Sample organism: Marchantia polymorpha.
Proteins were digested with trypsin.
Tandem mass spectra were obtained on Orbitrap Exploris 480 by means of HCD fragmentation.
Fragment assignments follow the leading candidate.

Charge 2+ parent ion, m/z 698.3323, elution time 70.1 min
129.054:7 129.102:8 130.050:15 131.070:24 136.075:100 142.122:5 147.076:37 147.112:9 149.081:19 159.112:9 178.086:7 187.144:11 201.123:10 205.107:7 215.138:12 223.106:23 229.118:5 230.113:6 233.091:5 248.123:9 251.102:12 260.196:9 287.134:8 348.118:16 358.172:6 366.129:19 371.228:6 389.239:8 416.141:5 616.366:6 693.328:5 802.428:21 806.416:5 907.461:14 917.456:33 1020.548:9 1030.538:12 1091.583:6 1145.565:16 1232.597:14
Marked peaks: 129.102 y1-H2O | 136.075 immonium Y | 147.112 y1 | 201.123 int. DL-CO | 223.106 a2 | 229.118 int. DL | 233.091 b2-H2O | 251.102 b2 | 260.196 y2 | 348.118 b3-H2O | 366.129 b3 | 371.228 y3-H2O | 389.239 y3 | 416.141 int. DGEN | 616.366 y5 | 802.428 y7 | 917.456 y8 | 1030.538 y9 | 1145.565 y10 | 1232.597 y11
Proposed peptides: {"YSDLDGENIELK": "99%"}
Modified residues: none
Chemical formula: C60H94N14O24
Calculated monoisotopic mass: 1394.6565 Da
Precursor mass error: -4.6 ppm
Protein: C2 domain-containing protein (AXG93_879s1070, A0A176WS12)
Location: 632-643
Organism: Marchantia polymorpha
Order taken from the database: G6-E7, N8-I9